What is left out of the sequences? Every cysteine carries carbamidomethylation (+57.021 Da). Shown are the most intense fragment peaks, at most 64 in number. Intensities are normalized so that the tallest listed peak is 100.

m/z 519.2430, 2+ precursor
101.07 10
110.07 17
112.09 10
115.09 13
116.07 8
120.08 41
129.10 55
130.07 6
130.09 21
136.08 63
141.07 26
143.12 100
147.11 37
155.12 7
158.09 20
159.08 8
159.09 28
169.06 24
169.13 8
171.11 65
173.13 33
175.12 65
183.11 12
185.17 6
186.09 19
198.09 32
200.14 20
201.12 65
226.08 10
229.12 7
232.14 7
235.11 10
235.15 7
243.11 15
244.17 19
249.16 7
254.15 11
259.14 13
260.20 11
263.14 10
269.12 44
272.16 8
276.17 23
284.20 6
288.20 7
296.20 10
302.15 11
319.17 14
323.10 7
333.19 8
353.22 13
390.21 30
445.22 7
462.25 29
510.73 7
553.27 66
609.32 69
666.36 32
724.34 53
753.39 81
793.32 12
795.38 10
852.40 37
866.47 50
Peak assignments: 175.12 (y1), 276.17 (y2), 462.25 (y3), 609.32 (y4), 724.34 (y5), 795.38 (y6), 852.40 (y7), 186.09 (b2), 243.11 (b3), 259.14 (y2-NH3), 445.22 (y3-NH3), 169.06 (b2-NH3), 226.08 (b3-NH3), 158.09 (a2), 510.73 (p-NH3++), 112.09 (imm R-NH3), 120.08 (imm F), 159.09 (imm W)
Likeliest peptide: ANGADFWTR
ID confidence: very high
Mods: none
Chemical formula: C46H64N14O14
Precursor mass error: -1.2 ppm
Intensity explained: 30%
Observed mass: 1036.471 Da

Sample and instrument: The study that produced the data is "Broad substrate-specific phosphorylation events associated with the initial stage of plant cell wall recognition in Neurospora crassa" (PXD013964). Origin (species): Neurospora crassa. The sample: strain: FGSC 2489; genotype: wild type; medium: Vogel's salts, pre-grown on 2% sucrose; treatment: cellobiose; dose: 0.5%; time: 2 minute. Protease for the digest: trypsin. Spectra were acquired on Q Exactive.